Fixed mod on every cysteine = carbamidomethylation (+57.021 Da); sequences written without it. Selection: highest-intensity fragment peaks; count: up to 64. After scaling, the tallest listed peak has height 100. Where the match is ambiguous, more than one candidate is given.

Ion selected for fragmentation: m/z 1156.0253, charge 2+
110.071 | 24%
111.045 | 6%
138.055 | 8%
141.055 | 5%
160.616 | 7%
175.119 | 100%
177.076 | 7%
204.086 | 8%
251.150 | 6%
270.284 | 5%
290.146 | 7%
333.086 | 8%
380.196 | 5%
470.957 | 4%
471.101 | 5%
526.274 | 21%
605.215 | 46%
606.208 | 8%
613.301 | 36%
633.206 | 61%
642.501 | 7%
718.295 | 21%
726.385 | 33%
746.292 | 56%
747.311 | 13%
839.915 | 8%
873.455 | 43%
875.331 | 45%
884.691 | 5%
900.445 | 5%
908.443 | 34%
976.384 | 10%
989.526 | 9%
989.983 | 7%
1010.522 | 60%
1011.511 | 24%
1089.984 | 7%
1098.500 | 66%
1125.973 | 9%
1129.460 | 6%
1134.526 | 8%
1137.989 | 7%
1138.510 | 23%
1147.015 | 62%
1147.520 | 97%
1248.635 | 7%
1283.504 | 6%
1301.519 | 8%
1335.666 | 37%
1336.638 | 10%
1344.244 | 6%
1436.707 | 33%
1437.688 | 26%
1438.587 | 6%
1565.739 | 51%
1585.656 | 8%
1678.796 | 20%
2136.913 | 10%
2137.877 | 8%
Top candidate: DGCYHLETSTHHFLSHVDR - 0.90
Mods: only the fixed ones
Monoisotopic mass: 2310.0236 Da
Mass error: +5.4 ppm
Matched intensity: 82%
Cleavages seen: 15 of 18
Protein match: Fascin-3 (FSCN3, Q9NQT6)
Residues: 186-204
Species: Homo sapiens
Measured neutral mass: 2310.036 Da
What each peak is:
110.071 | 24% <immonium H>
111.045 | 6% <?>
138.055 | 8% <?>
141.055 | 5% <?>
160.616 | 7% <?>
175.119 | 100% <y1>
177.076 | 7% <?>
204.086 | 8% <?>
251.150 | 6% <int(HL)>
270.284 | 5% <?>
290.146 | 7% <y2>
333.086 | 8% <b3>
380.196 | 5% <?>
470.957 | 4% <?>
471.101 | 5% <?>
526.274 | 21% <y4>
605.215 | 46% <a5>
606.208 | 8% <?>
613.301 | 36% <y5>
633.206 | 61% <b5>
642.501 | 7% <?>
718.295 | 21% <a6>
726.385 | 33% <y6>
746.292 | 56% <b6>
747.311 | 13% <?>
839.915 | 8% <y14^2>
873.455 | 43% <y7>
875.331 | 45% <b7>
884.691 | 5% <?>
900.445 | 5% <?>
908.443 | 34% <y15^2>
976.384 | 10% <b8>
989.526 | 9% <?>
989.983 | 7% <y16^2>
1010.522 | 60% <y8>
1011.511 | 24% <?>
1089.984 | 7% <y18-NH3^2>
1098.500 | 66% <y18^2>
1125.973 | 9% <?>
1129.460 | 6% <?>
1134.526 | 8% <?>
1137.989 | 7% <?>
1138.510 | 23% <?>
1147.015 | 62% <prec-H2O^2>
1147.520 | 97% <prec-NH3^2>
1248.635 | 7% <y10>
1283.504 | 6% <b11-H2O>
1301.519 | 8% <b11>
1335.666 | 37% <y11>
1336.638 | 10% <?>
1344.244 | 6% <?>
1436.707 | 33% <y12>
1437.688 | 26% <?>
1438.587 | 6% <b12>
1565.739 | 51% <y13>
1585.656 | 8% <b13>
1678.796 | 20% <y14>
2136.913 | 10% <b18>
2137.877 | 8% <?>

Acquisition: Sampled organism(s): Homo sapiens. The digesting enzyme was trypsin. Precursors were fragmented using HCD.